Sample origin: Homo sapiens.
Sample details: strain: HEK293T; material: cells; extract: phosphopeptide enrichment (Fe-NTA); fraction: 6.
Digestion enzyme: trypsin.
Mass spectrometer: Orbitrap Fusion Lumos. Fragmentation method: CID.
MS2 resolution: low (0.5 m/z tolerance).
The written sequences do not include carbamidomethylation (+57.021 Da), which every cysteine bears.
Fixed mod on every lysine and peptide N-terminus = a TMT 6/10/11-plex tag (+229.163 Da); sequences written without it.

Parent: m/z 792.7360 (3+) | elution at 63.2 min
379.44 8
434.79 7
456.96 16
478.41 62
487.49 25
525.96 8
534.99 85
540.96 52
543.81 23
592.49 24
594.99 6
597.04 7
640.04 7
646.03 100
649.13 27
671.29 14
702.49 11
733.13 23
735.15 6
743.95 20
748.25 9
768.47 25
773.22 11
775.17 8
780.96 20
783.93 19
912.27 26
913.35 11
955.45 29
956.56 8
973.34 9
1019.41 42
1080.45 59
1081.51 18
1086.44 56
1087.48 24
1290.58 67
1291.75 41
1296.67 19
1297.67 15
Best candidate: ALEQSQSLPLPAPTSTS(+79.97)PSR
Conf.: 55%
Competing matches: ALEQSQSLPLPAPTSTSPS(+79.97)R, probability 20%; ALEQSQSLPLPAPTS(+79.97)TSPSR, probability 5%; ALEQSQSLPLPAPTST(+79.97)SPSR, probability 5%; anything else, probability 15%
Positional isomers that this scan does not fully resolve.
Source protein: Guanine nucleotide exchange factor DBS (MCF2L, O15068) | Protein positions: 959-978 | Observed mass: 2375.186 Da
Ion assignments for the leading candidate:
- y8, 912.27
- y8++, 456.96
- y10, 1080.45
- y10++, 540.96
- y12, 1290.58
- y12++, 646.03
- y13++, 702.49
- b4, 671.29
- b8, 1086.44
- b8++, 543.81
- b9++, 592.49
- b10, 1296.67
- b10++, 649.13
- b12++, 733.13
- b7-H2O, 955.45
- b10-H2O++, 640.04
- y8 iso1, 913.35
- b7-H2O iso1, 956.56
- y10 iso1, 1081.51
- b8 iso1, 1087.48
- y12 iso1, 1291.75
- b10 iso1, 1297.67